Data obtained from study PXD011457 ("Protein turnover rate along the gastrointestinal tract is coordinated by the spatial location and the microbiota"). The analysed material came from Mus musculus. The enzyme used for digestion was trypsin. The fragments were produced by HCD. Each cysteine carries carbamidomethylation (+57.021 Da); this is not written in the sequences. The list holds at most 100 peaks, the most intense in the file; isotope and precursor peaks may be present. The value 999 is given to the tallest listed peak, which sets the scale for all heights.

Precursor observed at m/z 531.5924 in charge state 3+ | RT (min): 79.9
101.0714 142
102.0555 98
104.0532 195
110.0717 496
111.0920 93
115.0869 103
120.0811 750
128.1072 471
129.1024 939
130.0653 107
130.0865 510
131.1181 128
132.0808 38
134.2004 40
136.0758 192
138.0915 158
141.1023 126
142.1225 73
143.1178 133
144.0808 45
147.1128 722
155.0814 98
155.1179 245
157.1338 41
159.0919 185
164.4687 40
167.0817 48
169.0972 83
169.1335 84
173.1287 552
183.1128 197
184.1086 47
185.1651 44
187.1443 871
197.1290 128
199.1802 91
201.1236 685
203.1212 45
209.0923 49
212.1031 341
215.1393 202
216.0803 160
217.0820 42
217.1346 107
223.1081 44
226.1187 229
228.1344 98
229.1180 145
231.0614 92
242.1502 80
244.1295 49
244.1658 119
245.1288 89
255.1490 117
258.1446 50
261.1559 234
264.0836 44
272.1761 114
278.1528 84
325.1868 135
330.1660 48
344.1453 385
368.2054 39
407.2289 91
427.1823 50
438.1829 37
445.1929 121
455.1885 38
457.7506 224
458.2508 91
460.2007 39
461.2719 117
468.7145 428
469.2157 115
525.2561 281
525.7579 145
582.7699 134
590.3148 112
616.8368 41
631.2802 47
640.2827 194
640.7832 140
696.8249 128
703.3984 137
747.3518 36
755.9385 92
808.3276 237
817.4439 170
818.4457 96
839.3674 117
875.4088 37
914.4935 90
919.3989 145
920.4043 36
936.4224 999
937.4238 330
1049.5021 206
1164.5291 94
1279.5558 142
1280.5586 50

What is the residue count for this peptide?
13 amino acid residues.

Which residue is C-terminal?
Lysine, written K.

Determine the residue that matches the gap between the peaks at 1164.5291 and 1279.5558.
Gap of 115.0267 observed, consistent with residue mass 115.0269 for aspartate (D).

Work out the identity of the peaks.
y1 +K (147.1128) | y2 +M (278.1528) | y3 +C (438.1829) | y6 +NRM (839.3674) | y7 +P (936.4224) | y7^2 (468.7145) | y8 +L (1049.5021) | y8^2 (525.2561) | y9 +D (1164.5291) | y9^2 (582.7699) | y10 +D (1279.5558) | y10^2 (640.2827) | y11^2 +I (696.8249) | y12^2 +T (747.3518) | b2 +VT (201.1236) | y1-H2O (129.1024) | y1-NH3 (130.0865) | y7-NH3 (919.3989) | y7-NH3^2 (460.2007) | y10-H2O^2 (631.2802) | b2-H2O (183.1128) | a2 (173.1287) | int(LPN) (325.1868) | int(TID) (330.1660) | int(IDD) (344.1453) | int(PNR) (368.2054) | int(TIDD) (445.1929) | imm M (104.0532) | y7^2 13C (469.2157) | y8^2 13C (525.7579) | y10^2 13C (640.7832) | y7-NH3 13C (920.4043) | y7 13C (937.4238) | y10 13C (1280.5586)

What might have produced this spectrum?
1. VTIDDLPNRMCMK | 99%